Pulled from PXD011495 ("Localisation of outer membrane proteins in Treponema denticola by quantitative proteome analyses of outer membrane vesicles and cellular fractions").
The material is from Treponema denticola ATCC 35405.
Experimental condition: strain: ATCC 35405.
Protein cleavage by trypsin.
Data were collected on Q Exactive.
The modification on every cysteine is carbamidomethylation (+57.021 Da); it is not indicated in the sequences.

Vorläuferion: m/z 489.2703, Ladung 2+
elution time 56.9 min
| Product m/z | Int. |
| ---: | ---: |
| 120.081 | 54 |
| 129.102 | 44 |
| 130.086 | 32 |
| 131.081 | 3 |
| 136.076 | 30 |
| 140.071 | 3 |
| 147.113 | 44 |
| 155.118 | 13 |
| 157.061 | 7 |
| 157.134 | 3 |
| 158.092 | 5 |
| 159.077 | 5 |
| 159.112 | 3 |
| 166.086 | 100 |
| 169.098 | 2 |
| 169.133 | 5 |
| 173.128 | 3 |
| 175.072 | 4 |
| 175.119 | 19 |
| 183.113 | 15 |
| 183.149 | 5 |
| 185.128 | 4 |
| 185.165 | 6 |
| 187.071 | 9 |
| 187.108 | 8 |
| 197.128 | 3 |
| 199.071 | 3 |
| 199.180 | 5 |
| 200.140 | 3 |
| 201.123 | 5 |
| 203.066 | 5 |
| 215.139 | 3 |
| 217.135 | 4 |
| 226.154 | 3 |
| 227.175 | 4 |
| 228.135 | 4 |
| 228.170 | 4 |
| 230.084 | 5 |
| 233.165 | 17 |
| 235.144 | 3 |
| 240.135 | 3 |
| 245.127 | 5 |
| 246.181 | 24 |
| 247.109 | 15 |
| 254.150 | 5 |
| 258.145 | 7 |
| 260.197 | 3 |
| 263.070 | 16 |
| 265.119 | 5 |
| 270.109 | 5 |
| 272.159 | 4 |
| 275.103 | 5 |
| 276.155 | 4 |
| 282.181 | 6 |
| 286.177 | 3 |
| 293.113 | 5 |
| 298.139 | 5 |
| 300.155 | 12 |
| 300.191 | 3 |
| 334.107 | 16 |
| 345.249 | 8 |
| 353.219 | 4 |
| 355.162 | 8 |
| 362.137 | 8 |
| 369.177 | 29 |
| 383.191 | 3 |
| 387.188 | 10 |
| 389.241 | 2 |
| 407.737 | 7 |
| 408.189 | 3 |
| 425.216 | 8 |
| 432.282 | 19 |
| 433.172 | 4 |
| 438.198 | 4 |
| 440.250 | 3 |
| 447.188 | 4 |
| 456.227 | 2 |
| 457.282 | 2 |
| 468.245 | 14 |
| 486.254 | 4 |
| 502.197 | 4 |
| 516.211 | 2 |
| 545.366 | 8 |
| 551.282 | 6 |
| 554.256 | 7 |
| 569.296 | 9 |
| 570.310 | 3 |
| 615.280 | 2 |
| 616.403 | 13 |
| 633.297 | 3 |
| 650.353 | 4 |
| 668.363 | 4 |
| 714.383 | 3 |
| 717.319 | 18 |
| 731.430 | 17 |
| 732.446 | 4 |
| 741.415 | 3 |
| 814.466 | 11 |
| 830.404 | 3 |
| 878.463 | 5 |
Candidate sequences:
#1 VM[Oxidation]DALSVVK (99%)
PTMs: oxidation on M2
Calculated monoisotopic mass: 976.5263 Da
Intensity explained: 41%
Protein match: Treponemal membrane protein, putative (TDE_2433, Q73JI5)
Organism: Treponema denticola
Explained peaks:
y1-H2O	129.102
y1-NH3	130.086
y1	147.113
b2-CH4SO	183.113
y2-H2O	228.170
y2	246.181
b2	247.109
ALS-H2O internal	254.150
ALS internal	272.159
SVV internal	286.177
b3-CH4SO	298.139
DAL internal	300.155
y6-NH3++	300.191
M[Oxidation]DA internal	334.107
y3	345.249
b3	362.137
b4-CH4SO	369.177
DALS internal	387.188
y4	432.282
b4	433.172
M[Oxidation]DAL internal	447.188
y5	545.366
b6-CH4SO	569.296
b6-H2O	615.280
y6	616.403
b6	633.297
b7-CH4SO	668.363
y7	731.430
y8-CH4SO	814.466
y8	878.463